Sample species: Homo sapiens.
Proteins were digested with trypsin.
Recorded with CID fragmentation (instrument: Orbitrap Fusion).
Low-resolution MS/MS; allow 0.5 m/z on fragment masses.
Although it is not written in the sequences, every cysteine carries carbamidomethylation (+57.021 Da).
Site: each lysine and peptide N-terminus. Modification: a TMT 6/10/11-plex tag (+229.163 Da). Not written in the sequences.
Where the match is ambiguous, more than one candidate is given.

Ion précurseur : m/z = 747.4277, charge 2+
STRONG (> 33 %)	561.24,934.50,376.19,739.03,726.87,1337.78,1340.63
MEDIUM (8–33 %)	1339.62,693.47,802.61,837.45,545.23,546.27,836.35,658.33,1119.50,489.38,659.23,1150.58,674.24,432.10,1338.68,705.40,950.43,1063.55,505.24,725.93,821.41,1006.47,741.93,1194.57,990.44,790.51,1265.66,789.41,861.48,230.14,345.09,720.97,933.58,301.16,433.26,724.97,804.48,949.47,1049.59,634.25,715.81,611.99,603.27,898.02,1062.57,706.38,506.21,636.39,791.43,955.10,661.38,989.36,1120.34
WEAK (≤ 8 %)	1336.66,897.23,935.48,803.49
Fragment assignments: 376.19: y1, 545.23: b3, 836.35: y5, 658.33: b4, 432.10: b2, 705.40: y4, 505.24: y2, 789.41: b5, 301.16: b1, 949.47: y6, 634.25: y3, 1062.57: y7, 706.38: y4 M+1, 989.36: b7
Ranked matches: {"AMLIMAEEK": 0.99}
Calculated monoisotopic mass: 1492.8399 Da
Precursor error: +0.6 ppm
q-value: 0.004
From protein: Trifunctional enzyme subunit beta, mitochondrial (HADHB, P55084)
Position in protein: 317-325
Organism: Homo sapiens
Observed mass: 1492.841 Da
Cleavage: one end was not made by the enzyme
Order not shown by the fragments: none